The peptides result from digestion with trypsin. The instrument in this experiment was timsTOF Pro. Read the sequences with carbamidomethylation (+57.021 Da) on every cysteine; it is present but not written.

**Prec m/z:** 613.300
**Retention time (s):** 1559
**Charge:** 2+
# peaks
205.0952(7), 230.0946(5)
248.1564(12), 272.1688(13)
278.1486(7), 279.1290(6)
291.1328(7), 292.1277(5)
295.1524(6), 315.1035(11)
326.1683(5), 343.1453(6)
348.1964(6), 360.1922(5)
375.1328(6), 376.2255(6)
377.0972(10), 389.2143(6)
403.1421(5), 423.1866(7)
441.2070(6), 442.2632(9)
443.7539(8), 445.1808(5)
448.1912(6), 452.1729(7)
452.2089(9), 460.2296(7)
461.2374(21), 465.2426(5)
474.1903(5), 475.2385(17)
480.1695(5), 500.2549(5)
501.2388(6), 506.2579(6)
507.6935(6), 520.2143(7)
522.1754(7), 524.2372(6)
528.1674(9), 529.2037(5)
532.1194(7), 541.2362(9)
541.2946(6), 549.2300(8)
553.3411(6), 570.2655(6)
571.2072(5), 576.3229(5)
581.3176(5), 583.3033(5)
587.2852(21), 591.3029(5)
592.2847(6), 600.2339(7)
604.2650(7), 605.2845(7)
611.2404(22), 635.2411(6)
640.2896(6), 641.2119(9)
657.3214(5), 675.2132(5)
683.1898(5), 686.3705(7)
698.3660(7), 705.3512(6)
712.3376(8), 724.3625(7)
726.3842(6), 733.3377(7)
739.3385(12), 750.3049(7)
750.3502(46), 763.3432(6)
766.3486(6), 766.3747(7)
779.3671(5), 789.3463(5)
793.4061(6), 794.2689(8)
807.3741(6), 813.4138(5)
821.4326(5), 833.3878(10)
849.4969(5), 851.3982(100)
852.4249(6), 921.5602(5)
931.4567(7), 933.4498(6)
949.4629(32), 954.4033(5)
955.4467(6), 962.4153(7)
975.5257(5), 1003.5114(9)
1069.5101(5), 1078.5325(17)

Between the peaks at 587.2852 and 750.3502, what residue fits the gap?
The distance between the peaks is 163.0650, which fits the residue mass of tyrosine (Y), 163.0633.

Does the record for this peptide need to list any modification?
No, nothing to report.

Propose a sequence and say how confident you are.
- FGAVTYSNNPR, 99%

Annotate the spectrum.
205.0952: b2
272.1688: y2
500.2549: y4
570.2655: y5-NH3
587.2852: y5
750.3502: y6
833.3878: y7-H2O
851.3982: y7
933.4498: y8-NH3
1078.5325: y10

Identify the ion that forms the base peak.
m/z: 851.3982 | Ion: y7 | Description: the last 7 residues (TYSNNPR), charge 1+

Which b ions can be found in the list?
b2.

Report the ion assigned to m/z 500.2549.
It is y4 at m/z 500.2549: the last 4 residues (NNPR), charge 1+.